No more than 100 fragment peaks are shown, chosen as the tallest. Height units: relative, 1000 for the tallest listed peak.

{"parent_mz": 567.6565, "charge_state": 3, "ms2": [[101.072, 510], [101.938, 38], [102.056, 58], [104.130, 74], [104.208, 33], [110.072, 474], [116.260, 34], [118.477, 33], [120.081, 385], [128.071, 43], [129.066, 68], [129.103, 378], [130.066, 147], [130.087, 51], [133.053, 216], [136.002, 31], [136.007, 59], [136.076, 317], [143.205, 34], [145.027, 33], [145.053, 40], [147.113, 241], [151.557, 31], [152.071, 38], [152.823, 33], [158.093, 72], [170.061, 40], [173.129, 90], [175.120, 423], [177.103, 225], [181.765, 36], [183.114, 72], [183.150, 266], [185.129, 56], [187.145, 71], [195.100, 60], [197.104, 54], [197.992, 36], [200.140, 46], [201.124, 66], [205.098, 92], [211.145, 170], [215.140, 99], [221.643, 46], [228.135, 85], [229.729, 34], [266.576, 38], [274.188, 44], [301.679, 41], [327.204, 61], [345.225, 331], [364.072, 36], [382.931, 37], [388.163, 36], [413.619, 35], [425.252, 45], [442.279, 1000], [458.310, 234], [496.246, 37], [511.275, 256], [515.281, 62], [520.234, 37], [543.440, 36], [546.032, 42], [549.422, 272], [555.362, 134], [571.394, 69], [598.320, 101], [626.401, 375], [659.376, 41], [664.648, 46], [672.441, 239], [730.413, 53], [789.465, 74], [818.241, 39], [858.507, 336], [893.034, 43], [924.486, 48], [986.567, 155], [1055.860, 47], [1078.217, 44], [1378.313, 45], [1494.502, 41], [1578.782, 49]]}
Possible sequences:
- QVVTSTVQGETLLAVR: secure
Mods: none; Molecular formula: C73H129N21O25; Theoretical neutral mass: 1699.9468 Da; Mass error: +0.5 ppm; Share of listed intensity explained: 28%; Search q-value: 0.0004; Neutral mass: 1699.948 Da; Order not shown by the fragments: Q1-V2, T4-S5, T6-V7, G9-E10
Fragment ions:
a1: 101.072
immonium E: 102.056
y1-NH3: 158.093
y1: 175.120
a2: 200.140
b2: 228.135
y2: 274.188
b3: 327.204
y3: 345.225
y4: 458.310
b5: 515.281
y5: 571.394
b6-H2O: 598.320
y6: 672.441
y8: 858.507
y9: 986.567

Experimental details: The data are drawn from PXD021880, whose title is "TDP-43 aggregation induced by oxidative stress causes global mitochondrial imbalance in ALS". Species: Mus musculus. Proteins were digested with trypsin. Instrument for these spectra: Q Exactive HF. Fragments with a clear isotope pattern were recalculated as singly charged ions.